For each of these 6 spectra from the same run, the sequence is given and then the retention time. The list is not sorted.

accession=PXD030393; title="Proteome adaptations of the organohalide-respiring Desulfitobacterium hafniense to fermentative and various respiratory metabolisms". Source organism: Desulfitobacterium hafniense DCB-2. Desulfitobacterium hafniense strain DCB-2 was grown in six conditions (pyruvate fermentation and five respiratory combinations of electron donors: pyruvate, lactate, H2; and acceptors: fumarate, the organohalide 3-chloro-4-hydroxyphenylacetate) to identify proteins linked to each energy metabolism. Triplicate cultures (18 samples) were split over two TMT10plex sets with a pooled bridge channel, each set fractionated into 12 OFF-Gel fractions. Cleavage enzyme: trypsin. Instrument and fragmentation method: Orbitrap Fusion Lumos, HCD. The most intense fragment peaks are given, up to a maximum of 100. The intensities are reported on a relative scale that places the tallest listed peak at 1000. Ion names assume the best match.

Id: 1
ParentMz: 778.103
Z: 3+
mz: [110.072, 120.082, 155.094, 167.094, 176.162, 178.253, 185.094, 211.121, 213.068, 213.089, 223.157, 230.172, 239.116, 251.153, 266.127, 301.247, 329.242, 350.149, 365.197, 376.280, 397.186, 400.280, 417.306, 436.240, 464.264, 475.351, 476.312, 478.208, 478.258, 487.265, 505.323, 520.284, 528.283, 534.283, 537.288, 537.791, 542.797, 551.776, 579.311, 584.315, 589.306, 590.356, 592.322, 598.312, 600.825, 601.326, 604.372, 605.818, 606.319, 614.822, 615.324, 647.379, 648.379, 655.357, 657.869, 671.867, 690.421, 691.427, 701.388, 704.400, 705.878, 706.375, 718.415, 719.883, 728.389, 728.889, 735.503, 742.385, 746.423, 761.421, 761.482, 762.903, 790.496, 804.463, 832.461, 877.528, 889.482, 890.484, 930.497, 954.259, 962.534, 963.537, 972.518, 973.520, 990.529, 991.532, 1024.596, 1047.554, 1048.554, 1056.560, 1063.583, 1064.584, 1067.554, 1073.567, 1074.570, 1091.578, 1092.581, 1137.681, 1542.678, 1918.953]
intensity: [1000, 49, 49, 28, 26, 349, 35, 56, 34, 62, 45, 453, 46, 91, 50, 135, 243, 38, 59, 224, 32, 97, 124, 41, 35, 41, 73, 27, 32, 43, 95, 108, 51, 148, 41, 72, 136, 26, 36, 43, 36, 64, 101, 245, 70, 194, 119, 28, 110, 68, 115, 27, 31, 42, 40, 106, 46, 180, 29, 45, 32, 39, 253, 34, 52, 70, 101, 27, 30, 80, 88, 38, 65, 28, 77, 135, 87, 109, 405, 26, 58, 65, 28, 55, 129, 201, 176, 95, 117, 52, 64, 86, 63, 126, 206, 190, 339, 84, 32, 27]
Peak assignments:
- 110.072: imm H
- 120.082: imm F
- 230.172: whole tag
- 301.247: a1
- 329.242: b1
- 350.149: internal-PDH
- 376.280: y1
- 476.312: b2
- 478.208: internal-PDHQ
- 505.323: y2
- 534.283: b7^2
- 589.306: b8-H2O^2
- 598.312: b8^2
- 604.372: b3
- 690.421: a4
- 691.427: y4
- 701.388: b4-NH3
- 718.415: b4
- 719.883: b10-NH3^2
- 728.389: b10^2
- 728.889: b10^2 M+1
- 762.903: b11-H2O^2
- 790.496: y5
- 877.528: y6
- 930.497: b6
- 1024.596: y7
- 1067.554: b7
- 1137.681: y8
Assignment: (+229.16)-VFQNPDHQIFSVSVEK(+229.16), 0.99
RT: 93.6 min

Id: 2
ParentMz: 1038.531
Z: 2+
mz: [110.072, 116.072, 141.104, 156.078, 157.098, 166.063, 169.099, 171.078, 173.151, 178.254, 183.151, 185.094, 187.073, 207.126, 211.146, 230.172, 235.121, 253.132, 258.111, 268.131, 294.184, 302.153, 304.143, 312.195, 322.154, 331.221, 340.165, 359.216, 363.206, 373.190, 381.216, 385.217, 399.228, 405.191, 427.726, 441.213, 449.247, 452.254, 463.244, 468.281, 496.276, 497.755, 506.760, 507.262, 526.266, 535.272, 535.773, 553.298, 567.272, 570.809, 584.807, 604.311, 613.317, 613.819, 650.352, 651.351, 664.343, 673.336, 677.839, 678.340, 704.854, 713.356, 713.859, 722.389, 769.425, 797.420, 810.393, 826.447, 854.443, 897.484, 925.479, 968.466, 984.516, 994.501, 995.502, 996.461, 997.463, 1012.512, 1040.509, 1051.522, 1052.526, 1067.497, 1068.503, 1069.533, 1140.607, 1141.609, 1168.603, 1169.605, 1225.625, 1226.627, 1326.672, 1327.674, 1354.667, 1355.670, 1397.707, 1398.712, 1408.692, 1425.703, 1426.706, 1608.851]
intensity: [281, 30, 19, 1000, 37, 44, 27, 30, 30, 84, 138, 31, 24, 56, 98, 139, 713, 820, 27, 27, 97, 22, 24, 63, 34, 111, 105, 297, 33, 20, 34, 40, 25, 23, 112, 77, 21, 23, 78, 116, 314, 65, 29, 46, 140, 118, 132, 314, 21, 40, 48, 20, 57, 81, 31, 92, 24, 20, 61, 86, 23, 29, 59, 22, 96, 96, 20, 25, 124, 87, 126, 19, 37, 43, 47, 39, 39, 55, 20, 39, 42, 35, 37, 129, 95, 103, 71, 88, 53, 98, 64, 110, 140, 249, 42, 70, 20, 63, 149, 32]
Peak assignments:
- 110.072: imm H
- 141.104: internal-AP-CO
- 156.078: y1
- 157.098: internal-GV
- 169.099: internal-AP
- 183.151: internal-PL-CO
- 185.094: internal-SP
- 187.073: internal-GE
- 211.146: internal-PL
- 230.172: whole tag
- 235.121: y2-H2O
- 253.132: y2
- 258.111: internal-GEA
- 294.184: internal-PLT-H2O
- 302.153: internal-GPF
- 312.195: internal-PLT
- 322.154: y3-H2O
- 331.221: a1
- 340.165: y3
- 359.216: b1
- 373.190: internal-PFGA
- 399.228: internal-PLTS
- 441.213: y4
- 468.281: a2
- 496.276: b2
- 526.266: b9-H2O^2
- 535.272: b9^2
- 535.773: b9^2 M+1
- 553.298: b3
- 584.807: b10^2
- 604.311: b11-H2O^2
- 613.317: b11^2
- 613.819: b11^2 M+1
- 650.352: b4
- 651.351: y6
- 677.839: b12^2
- 678.340: b12^2 M+1
- 704.854: y15-H2O^2
- 713.356: b13^2
- 713.859: y15^2
- 722.389: y7
- 769.425: a5
- 797.420: b5
- 826.447: a6
- 854.443: b6
- 897.484: a7
- 925.479: b7
- 984.516: a8
- 994.501: b8-H2O
- 995.502: b8-H2O M+1
- 1012.512: b8
- 1051.522: b9-H2O
- 1052.526: b9-H2O M+1
- 1069.533: b9
- 1140.607: a10
- 1141.609: a10 M+1
- 1168.603: b10
- 1169.605: b10 M+1
- 1225.625: b11
- 1326.672: a12
- 1354.667: b12
- 1397.707: a13
- 1398.712: a13 M+1
- 1408.692: y15-H2O
- 1425.703: b13
- 1426.706: y15
Assignment: (+229.16)-EHGPFGASGVGEAPLTSPH, 0.99
RT: 75.6 min

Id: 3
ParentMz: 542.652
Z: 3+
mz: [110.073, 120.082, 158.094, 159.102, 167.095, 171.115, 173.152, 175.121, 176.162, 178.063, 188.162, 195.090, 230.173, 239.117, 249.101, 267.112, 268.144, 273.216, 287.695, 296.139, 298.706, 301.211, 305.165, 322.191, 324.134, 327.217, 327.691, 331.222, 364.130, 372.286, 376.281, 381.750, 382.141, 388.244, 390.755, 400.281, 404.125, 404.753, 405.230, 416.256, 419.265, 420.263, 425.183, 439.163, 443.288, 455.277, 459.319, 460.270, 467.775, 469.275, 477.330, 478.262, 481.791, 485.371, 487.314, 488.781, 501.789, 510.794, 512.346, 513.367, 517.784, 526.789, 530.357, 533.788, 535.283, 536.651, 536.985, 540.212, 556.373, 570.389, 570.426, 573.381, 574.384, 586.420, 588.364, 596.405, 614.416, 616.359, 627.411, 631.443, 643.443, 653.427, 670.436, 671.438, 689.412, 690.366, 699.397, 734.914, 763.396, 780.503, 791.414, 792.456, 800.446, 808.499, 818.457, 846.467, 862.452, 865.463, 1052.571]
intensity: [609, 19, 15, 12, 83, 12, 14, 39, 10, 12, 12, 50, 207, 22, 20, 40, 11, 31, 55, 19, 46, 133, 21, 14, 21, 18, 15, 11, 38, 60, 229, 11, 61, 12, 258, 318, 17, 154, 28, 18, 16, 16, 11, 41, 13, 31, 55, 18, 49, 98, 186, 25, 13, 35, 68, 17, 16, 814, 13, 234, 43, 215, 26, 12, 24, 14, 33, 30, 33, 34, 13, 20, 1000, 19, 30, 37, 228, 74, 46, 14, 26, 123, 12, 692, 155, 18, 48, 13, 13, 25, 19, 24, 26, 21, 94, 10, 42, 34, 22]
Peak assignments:
- 110.073: imm H
- 167.095: internal-GH-CO
- 195.090: internal-GH
- 230.173: whole tag
- 239.117: internal-HE-CO
- 249.101: internal-HE-H2O
- 267.112: internal-HE
- 273.216: a1
- 287.695: y3^2
- 296.139: internal-TGH
- 301.211: b1
- 324.134: internal-GHE
- 364.130: internal-HED-H2O
- 372.286: a2
- 376.281: y1
- 382.141: internal-HED
- 400.281: b2
- 404.753: b6^2
- 425.183: internal-TGHE
- 439.163: internal-GHED
- 459.319: y2-H2O
- 460.270: b7-H2O^2
- 469.275: b7^2
- 477.330: y2
- 478.262: y6^2
- 485.371: a3
- 513.367: b3
- 517.784: b8-H2O^2
- 526.789: b8^2
- 536.651: parent-H2O^3
- 556.373: y3-H2O
- 574.384: y3
- 586.420: a4
- 596.405: b4-H2O
- 614.416: b4
- 643.443: a5
- 653.427: b5-H2O
- 671.438: b5
- 689.412: y4
- 780.503: a6
- 800.446: y5-H2O
- 808.499: b6
- 818.457: y5
- 1052.571: b8
Assignment: (+229.16)-AVITGHEDPTK(+229.16), 0.99
RT: 61.5 min

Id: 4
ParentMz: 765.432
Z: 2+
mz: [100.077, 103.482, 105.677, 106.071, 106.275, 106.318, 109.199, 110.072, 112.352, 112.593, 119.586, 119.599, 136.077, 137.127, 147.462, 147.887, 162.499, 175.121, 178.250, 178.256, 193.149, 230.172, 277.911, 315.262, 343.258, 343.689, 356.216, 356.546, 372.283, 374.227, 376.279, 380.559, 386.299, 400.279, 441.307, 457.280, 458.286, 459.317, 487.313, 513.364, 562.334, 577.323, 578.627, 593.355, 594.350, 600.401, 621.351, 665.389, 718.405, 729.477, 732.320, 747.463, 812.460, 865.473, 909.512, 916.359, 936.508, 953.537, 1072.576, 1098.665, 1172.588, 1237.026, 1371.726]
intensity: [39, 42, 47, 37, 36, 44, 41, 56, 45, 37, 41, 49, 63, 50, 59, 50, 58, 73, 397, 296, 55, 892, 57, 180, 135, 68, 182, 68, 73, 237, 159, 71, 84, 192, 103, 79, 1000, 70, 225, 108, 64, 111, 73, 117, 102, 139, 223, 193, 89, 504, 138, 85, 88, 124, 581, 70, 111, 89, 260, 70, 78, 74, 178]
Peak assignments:
- 136.077: imm Y
- 230.172: whole tag
- 315.262: a1
- 343.258: b1
- 376.279: y1
- 458.286: b2
- 577.323: y2-NH3
- 593.355: a3
- 594.350: y2
- 621.351: b3
- 665.389: y3
- 718.405: b4
- 812.460: y4
- 865.473: b5
- 909.512: y5
- 936.508: b6
- 1072.576: y6
Assignment: (+229.16)-LDYPFAW(+31.99)K(+229.16), 0.90
RT: 104.1 min

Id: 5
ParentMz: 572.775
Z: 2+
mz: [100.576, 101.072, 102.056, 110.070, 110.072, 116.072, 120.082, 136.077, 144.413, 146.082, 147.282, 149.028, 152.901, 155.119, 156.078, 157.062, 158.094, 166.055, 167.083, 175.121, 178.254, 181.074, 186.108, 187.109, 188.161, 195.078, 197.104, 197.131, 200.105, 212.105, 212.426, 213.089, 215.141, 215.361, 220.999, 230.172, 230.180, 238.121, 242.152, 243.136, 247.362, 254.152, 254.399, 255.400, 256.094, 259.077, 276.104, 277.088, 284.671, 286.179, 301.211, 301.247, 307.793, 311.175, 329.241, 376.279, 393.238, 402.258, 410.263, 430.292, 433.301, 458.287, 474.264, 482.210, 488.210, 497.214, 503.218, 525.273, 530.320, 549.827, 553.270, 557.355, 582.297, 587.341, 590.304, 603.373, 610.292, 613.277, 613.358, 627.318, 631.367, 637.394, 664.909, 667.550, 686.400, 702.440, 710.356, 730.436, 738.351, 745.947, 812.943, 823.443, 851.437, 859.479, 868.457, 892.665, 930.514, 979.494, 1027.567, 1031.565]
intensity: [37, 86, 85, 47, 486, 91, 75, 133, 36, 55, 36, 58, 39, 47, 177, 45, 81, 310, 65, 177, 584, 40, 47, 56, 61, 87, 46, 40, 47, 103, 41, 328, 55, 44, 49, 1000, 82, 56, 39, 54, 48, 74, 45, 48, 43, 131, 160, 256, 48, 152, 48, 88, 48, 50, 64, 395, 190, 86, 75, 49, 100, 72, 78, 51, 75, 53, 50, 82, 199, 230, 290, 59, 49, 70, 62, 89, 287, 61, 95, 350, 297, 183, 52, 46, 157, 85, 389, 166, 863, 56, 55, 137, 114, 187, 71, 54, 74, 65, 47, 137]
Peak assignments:
- 101.072: imm Q
- 102.056: y1-CH4SO
- 136.077: imm Y
- 166.055: y1
- 230.172: whole tag
- 276.104: y2-H2O
- 277.088: y2-NH3
- 393.238: b1
- 525.273: a2
- 553.270: b2
- 582.297: a3
- 610.292: b3
- 710.356: a4
- 738.351: b4
- 823.443: a5
- 851.437: b5
- 979.494: b6
Assignment: (+229.16)-YC(+57.02)GQLQM(+15.99), 0.99
RT: 65.2 min

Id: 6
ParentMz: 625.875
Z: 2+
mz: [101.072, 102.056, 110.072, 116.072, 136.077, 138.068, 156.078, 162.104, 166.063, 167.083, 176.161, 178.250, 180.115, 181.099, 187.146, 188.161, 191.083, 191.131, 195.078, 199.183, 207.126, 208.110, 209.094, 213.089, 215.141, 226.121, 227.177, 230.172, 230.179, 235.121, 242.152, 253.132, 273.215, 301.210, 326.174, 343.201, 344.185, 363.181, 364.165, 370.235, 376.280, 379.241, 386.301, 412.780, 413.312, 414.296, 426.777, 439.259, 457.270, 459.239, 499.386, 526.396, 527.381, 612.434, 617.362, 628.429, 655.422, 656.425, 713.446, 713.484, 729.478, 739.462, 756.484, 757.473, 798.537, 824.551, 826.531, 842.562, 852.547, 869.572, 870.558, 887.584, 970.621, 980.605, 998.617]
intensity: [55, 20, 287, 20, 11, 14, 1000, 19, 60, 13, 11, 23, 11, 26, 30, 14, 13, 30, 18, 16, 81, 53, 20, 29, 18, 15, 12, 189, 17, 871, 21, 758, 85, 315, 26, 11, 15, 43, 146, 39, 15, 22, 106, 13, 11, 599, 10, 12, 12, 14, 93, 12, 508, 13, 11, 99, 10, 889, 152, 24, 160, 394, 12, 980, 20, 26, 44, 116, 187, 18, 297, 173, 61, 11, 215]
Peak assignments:
- 101.072: imm Q
- 102.056: imm E
- 110.072: imm H
- 138.068: y1-H2O
- 156.078: y1
- 187.146: internal-TL-CO
- 199.183: internal-LI-CO
- 215.141: internal-TL
- 226.121: internal-QP
- 227.177: internal-LI
- 230.172: whole tag
- 235.121: y2-H2O
- 242.152: internal-LQ
- 253.132: y2
- 273.215: a1
- 301.210: b1
- 326.174: internal-IET-H2O
- 343.201: internal-TLQ
- 344.185: internal-IET
- 363.181: y3-H2O
- 364.165: y3-NH3
- 386.301: a2
- 414.296: b2
- 457.270: internal-LIET
- 499.386: a3
- 527.381: b3
- 617.362: parent-NH3^2
- 628.429: a4
- 656.425: b4
- 729.478: a5
- 739.462: b5-H2O
- 757.473: b5
- 842.562: a6
- 852.547: b6-H2O
- 870.558: b6
- 970.621: a7
- 980.605: b7-H2O
- 998.617: b7
Assignment: (+229.16)-ALIETLQPH, 0.99
RT: 88.4 min